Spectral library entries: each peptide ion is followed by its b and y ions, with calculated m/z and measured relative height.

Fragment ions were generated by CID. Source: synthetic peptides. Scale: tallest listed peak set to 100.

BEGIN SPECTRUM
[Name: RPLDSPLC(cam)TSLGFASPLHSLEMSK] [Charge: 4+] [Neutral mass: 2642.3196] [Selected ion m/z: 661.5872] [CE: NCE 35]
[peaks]
234.14, 1% [y2]; 254.16, 1% [b2]; 285.16, 1% [b5^2]; 304.16, 1% [y5^2]; 315.50, 1% [y8^3]
333.68, 4% [b6^2]; 365.19, 1% [y3]; 367.25, 1% [b3]; 390.22, 2% [b7^2]; 400.54, 1% [y11^3]
416.21, 1% [y7^2]; 449.56, 1% [y12^3]; 468.57, 1% [y13^3]; 470.24, 7% [b8^2]; 482.27, 1% [b4]
494.23, 1% [y4]; 506.27, 3% [y14^3]; 520.76, 2% [b9^2]; 521.27, 7% [y9^2]; 535.28, 1% [y15^3]
564.28, 7% [b10^2]; 564.79, 15% [y10^2]; 569.30, 6% [b5]; 600.31, 5% [y11^2]; 620.82, 15% [b11^2]
622.30, 8% [y17^3]; 649.33, 17% [b12^2]; 650.67, 4% [b18^3]; 666.36, 1% [b6]; 673.84, 18% [y12^2]
679.68, 1% [b19^3]; 692.35, 2% [y19^3]; 694.34, 1% [y6]; 702.35, 100% [y13^2]; 717.37, 1% [b20^3]
721.36, 1% [y20^3]; 722.87, 6% [b13^2]; 758.90, 15% [y14^2]; 759.70, 15% [y21^3]; 760.39, 2% [b21^3]
779.44, 4% [b7]; 797.40, 1% [y22^3]; 802.41, 8% [y15^2]; 804.07, 1% [b22^3]; 831.40, 1% [y7]
833.08, 1% [b23^3]; 852.93, 13% [y16^2]; 906.97, 1% [b17^2]; 932.95, 12% [y17^2]; 939.47, 2% [b8]
944.49, 1% [y8]; 975.50, 1% [b18^2]; 1038.02, 1% [y19^2]; 1040.52, 1% [b9]; 1041.54, 1% [y9]
1075.56, 1% [b20^2]; 1127.55, 1% [b10]; 1128.57, 1% [y10]; 1195.59, 1% [y22^2]; 1199.61, 1% [y11]
1205.60, 1% [b22^2]; 1240.64, 1% [b11]; 1297.66, 1% [b12]; 1444.73, 1% [b13]
END SPECTRUM

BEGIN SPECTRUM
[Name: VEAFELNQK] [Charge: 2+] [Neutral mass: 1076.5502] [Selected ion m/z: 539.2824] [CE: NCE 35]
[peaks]
229.12, 48% [b2]; 251.65, 1% [y4^2]; 275.17, 2% [y2]; 300.16, 21% [b3]; 316.17, 1% [y5^2]
389.21, 30% [y3]; 389.71, 30% [y6^2]; 425.23, 8% [y7^2]; 447.22, 8% [b4]; 489.75, 5% [y8^2]
502.30, 22% [y4]; 576.27, 8% [b5]; 631.34, 38% [y5]; 689.35, 18% [b6]; 778.41, 46% [y6]
803.39, 3% [b7]; 849.45, 100% [y7]; 931.45, 4% [b8]; 978.49, 8% [y8]
END SPECTRUM

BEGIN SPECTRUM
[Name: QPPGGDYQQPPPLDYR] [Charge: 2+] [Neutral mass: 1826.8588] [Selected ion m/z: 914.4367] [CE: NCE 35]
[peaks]
323.17, 1% [b3]; 338.18, 9% [y2]; 437.21, 1% [b5]; 453.21, 3% [y3]; 493.26, 1% [y8^2]
552.24, 1% [b6]; 557.29, 1% [y9^2]; 566.29, 1% [y4]; 638.82, 1% [y10^2]; 663.35, 3% [y5]
696.33, 1% [y11^2]; 715.30, 1% [b7]; 724.84, 1% [y12^2]; 753.35, 1% [y13^2]; 760.40, 8% [y6]
801.88, 14% [y14^2]; 843.36, 2% [b8]; 850.41, 3% [y15^2]; 857.45, 100% [y7]; 971.42, 4% [b9]
985.51, 7% [y8]; 1068.47, 1% [b10]; 1113.57, 3% [y9]; 1165.53, 1% [b11]; 1276.63, 3% [y10]
1375.66, 1% [b13]; 1391.66, 1% [y11]; 1448.68, 1% [y12]; 1490.69, 2% [b14]; 1505.70, 1% [y13]
1602.75, 2% [y14]; 1653.75, 1% [b15]; 1699.81, 1% [y15]
END SPECTRUM

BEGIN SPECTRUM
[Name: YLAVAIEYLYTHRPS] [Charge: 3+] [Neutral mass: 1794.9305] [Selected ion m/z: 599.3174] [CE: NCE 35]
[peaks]
203.10, 4% [y2]; 248.63, 1% [y4^2]; 277.15, 86% [b2]; 299.16, 1% [y5^2]; 348.19, 28% [b3]
359.20, 3% [y3]; 380.69, 6% [y6^2]; 437.23, 1% [y7^2]; 447.26, 14% [b4]; 496.26, 4% [y4]
518.30, 16% [b5]; 518.76, 16% [y8^2]; 583.29, 5% [y9^2]; 631.38, 3% [b6]; 639.83, 24% [y10^2]
675.35, 100% [y11^2]; 719.37, 1% [b12^2]; 724.88, 94% [y12^2]; 760.37, 16% [y6]; 760.40, 16% [y13^2]
797.42, 5% [b13^2]; 816.94, 39% [y14^2]; 873.46, 3% [y7]; 923.49, 2% [b8]; 1036.52, 3% [y8]
1036.57, 3% [b9]; 1165.56, 1% [y9]; 1278.65, 1% [y10]; 1349.68, 1% [y11]
END SPECTRUM

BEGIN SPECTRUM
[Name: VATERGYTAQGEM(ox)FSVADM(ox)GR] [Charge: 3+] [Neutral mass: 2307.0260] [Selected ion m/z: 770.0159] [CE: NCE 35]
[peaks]
232.14, 3% [y2]; 272.16, 1% [b3]; 283.12, 2% [y5^2]; 332.66, 2% [y6^2]; 376.17, 1% [y7^2]
379.18, 13% [y3]; 389.20, 1% [b7^2]; 401.20, 1% [b4]; 439.72, 1% [b8^2]; 449.71, 3% [y8^2]
475.24, 3% [b9^2]; 494.20, 37% [y4]; 523.23, 15% [y9^2]; 539.27, 9% [b10^2]; 557.30, 6% [b5]
565.24, 100% [y5]; 587.75, 3% [y10^2]; 614.33, 4% [b6]; 616.26, 17% [y11^2]; 632.30, 15% [b12^2]
664.31, 43% [y6]; 680.29, 27% [y12^2]; 705.82, 44% [b13^2]; 715.81, 8% [y13^2]; 751.34, 61% [y7]
777.39, 13% [b7]; 779.35, 10% [b14^2]; 822.87, 27% [b15^2]; 847.86, 2% [y15^2]; 872.40, 34% [b16^2]
876.37, 3% [y16^2]; 878.44, 15% [b8]; 898.41, 46% [y8]; 907.92, 33% [b17^2]; 949.47, 24% [b9]
954.42, 6% [y17^2]; 965.44, 14% [b18^2]; 1018.94, 2% [y18^2]; 1038.95, 6% [b19^2]; 1045.44, 18% [y9]
1067.46, 6% [b20^2]; 1069.47, 12% [y19^2]; 1077.53, 28% [b10]; 1104.99, 1% [y20^2]; 1134.55, 4% [b11]
1174.49, 3% [y10]; 1231.51, 13% [y11]; 1263.60, 9% [b12]; 1359.57, 2% [y12]; 1410.63, 2% [b13]
1430.60, 1% [y13]; 1557.70, 1% [b14]; 1694.71, 1% [y15]
END SPECTRUM